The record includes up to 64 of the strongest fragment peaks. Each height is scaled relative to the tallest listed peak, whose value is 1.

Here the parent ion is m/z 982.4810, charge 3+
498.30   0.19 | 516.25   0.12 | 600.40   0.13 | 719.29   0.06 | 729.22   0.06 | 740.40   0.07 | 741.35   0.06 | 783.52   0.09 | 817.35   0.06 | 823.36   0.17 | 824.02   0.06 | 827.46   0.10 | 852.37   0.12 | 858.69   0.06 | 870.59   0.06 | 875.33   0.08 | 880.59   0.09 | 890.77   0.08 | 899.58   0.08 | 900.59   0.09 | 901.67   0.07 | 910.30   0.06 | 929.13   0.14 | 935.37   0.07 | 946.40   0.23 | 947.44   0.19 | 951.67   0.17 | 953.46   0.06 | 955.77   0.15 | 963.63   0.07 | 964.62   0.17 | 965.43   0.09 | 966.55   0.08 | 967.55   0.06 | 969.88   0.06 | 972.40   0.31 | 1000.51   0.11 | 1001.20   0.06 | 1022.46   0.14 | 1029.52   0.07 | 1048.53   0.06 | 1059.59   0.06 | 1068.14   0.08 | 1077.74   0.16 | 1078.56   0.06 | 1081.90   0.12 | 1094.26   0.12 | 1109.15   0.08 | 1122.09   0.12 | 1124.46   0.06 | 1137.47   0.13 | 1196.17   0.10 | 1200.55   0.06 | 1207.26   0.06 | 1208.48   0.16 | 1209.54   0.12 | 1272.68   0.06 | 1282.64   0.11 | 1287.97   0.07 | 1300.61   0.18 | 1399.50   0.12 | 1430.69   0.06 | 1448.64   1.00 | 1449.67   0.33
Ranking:
- VGLLDADVYGPSLPTMMNVNEEPELNK 90%
Theoretical neutral mass: 2944.4198 Da
Cleavages seen: 7 of 26
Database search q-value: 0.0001
Order taken from the database: V1-D5, A6-V8, G10-L13, P14-V19, N20-E21, P23-K27
Annotation:
- b5, 498.30
- y5, 600.40
- y6, 729.22
- b8, 783.52
- y14^2+, 823.36
- b18-18^2+, 929.13
- b9, 946.40
- y8, 972.40
- y18^2+, 1000.51
- y19^2+, 1081.90
- b21^2+, 1109.15
- b13, 1300.61

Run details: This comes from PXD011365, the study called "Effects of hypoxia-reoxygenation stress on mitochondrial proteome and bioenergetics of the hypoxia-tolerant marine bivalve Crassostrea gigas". Sample: Magallana gigas. Recorded for this sample: material: gill mitochondria; extract: phosphoprotein-enriched mitochondrial proteins. The peptides come from proteins digested with trypsin. Fragment tolerance: 0.5 m/z.